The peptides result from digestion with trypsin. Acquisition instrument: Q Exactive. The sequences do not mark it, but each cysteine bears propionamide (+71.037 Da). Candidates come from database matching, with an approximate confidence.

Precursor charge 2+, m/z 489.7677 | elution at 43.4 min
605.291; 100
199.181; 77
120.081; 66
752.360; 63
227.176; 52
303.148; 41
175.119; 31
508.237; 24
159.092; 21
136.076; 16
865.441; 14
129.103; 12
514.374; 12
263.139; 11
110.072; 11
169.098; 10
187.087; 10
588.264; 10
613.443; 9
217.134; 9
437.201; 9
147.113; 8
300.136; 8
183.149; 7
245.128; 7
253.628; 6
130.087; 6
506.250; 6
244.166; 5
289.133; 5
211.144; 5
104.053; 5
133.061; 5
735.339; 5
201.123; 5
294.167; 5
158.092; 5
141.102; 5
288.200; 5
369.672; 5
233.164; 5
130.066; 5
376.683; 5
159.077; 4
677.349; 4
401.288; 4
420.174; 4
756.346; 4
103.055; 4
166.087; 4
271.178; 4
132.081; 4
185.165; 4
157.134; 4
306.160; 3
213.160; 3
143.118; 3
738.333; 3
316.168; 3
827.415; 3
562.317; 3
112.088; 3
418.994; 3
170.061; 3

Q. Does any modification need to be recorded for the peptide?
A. No reportable modification.

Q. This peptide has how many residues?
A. The peptide has 8 residues.

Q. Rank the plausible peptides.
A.
1. ILFPAMMR (prob. 99%)

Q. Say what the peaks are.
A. y5 = 605.291, a2 = 199.181, imm(F) = 120.081, y6 = 752.360, b2 = 227.176, y5++ = 303.148, y1 = 175.119, y4 = 508.237, y7 = 865.441, int(PA) = 169.098, y5-NH3 = 588.264, int(FP-CO) = 217.134, y3 = 437.201, int(PAM) = 300.136, int(FP) = 245.128, y2-NH3 = 289.133, imm(M) = 104.053, y6-NH3 = 735.339, y1-NH3 = 158.092, int(PA-CO) = 141.102, y6++ = 376.683, y3-NH3 = 420.174, y2 = 306.160, int(FPA) = 316.168, imm(R-NH3) = 112.088